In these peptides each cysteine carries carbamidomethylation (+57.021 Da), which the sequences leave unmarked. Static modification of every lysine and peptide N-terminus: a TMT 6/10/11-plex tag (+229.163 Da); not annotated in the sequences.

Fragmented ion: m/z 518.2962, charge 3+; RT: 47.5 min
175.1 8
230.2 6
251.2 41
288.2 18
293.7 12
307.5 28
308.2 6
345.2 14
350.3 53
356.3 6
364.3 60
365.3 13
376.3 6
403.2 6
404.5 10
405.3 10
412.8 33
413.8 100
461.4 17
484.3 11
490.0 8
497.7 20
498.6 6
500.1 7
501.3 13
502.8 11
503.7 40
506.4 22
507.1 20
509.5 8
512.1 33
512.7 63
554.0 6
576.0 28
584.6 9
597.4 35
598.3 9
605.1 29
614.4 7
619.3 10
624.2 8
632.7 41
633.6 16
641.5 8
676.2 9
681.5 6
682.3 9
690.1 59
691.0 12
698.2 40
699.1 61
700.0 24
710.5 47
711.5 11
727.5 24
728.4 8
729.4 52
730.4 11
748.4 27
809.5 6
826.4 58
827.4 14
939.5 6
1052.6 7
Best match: DRLLPPTQNNR (99%)
Modifications: only the fixed ones; Theoretical neutral mass: 1551.8684 Da; Precursor error: -1.1 ppm; Explained intensity: 57%; Protein's organism: Mus musculus
Labelled peaks:
175.1 8 y1
230.2 6 none
251.2 41 b2^2+
288.2 18 none
293.7 12 none
307.5 28 none
308.2 6 none
345.2 14 b1
350.3 53 none
356.3 6 y6-H2O^2+
364.3 60 b4^2+
365.3 13 none
376.3 6 none
403.2 6 y3
404.5 10 none
405.3 10 none
412.8 33 b5^2+
413.8 100 y7^2+
461.4 17 b6^2+ or y8-H2O^2+
484.3 11 b2-NH3
490.0 8 none
497.7 20 none
498.6 6 none
500.1 7 none
501.3 13 b2
502.8 11 none
503.7 40 none
506.4 22 none
507.1 20 none
509.5 8 none
512.1 33 b7^2+
512.7 63 precursor-H2O^3+
554.0 6 none
576.0 28 b8^2+
584.6 9 none
597.4 35 b3-NH3
598.3 9 b3-NH3 iso1
605.1 29 y10^2+
614.4 7 b3
619.3 10 none
624.2 8 none
632.7 41 b9^2+ or y5
633.6 16 none
641.5 8 none
676.2 9 none
681.5 6 none
682.3 9 none
690.1 59 b10^2+
691.0 12 none
698.2 40 none
699.1 61 none
700.0 24 none
710.5 47 none
711.5 11 none
727.5 24 b4
728.4 8 b4 iso1
729.4 52 y6
730.4 11 y6 iso1
748.4 27 none
809.5 6 y7-NH3
826.4 58 y7
827.4 14 y7 iso1
939.5 6 y8
1052.6 7 y9

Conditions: Species sampled: Mus musculus. The study tests whether alternative complement pathway factor B (Cfb) is needed for sub-RPE deposit formation in Efemp1 R345W knock-in mice, a model with features of age-related macular degeneration. Eye proteomes from aged mice of different genotypes were compared by TMT11 multiplexed quantitative proteomics. All runs are fractions of one pooled labelled sample. Digestion enzyme: trypsin. Spectra were acquired by CID fragmentation; the instrument was Orbitrap Fusion Lumos. Fragment m/z values are accurate only to about 0.5.